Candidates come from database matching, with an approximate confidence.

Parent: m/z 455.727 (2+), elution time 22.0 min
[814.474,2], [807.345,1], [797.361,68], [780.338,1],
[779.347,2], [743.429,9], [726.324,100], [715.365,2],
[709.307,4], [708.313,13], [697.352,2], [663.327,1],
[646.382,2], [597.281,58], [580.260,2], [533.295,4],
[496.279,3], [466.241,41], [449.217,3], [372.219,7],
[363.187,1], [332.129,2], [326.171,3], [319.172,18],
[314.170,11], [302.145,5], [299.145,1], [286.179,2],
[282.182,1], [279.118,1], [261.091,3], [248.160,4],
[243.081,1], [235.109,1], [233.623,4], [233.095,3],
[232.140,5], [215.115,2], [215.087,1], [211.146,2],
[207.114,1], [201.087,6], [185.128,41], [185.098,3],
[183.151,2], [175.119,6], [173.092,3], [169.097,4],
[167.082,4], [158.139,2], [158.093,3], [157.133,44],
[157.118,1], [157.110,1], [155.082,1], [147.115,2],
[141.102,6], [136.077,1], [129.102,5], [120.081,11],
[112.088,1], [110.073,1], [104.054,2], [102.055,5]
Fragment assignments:
175.119: y1 +R
232.140: y2 +G
319.172: y3 +S
466.241: y4 +F
233.623: y4²⁺
597.281: y5 +M
299.145: y5²⁺
726.324: y6 +E
797.361: y7 +A
185.128: b2 +LA
314.170: b3 +E
158.093: y1-NH3
215.115: y2-NH3
302.145: y3-NH3
449.217: y4-NH3
580.260: y5-NH3
708.313: y6-H2O
779.347: y7-H2O
780.338: y7-NH3
157.133: a2
286.179: a3
173.092: int AE-CO
201.087: int AE
207.114: int FS-CO
233.095: int EM-CO
235.109: int FS
243.081: int EM-H2O
261.091: int EM
279.118: int MF
332.129: int AEM
102.055: immonium E
104.054: immonium M
112.088: immonium R-NH3
120.081: immonium F
158.139: a2 M+1
Interpretation: LAEMFSGR
Assignment confidence: very high
Explained intensity: 86% | Backbone bonds with an ion: 7 of 7 | Protein: UDP-N-acetylmuramoyl-L-alanyl-D-glutamate--2,6-diaminopimelate ligase (murE, B2UPL3) | Position in protein: 253-260 | Protein's organism: Akkermansia muciniphila | Residues whose order the peaks leave open: none

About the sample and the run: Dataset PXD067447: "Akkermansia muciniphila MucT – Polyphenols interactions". The sample is from Akkermansia muciniphila ATCC BAA-835. Sample details: strain: MucT (ATCC BAA-835); material: cells; medium: basal medium; treatment: vehicle control; time: 12 h. The digesting enzyme was trypsin. Acquisition: HCD on Orbitrap Exploris 480.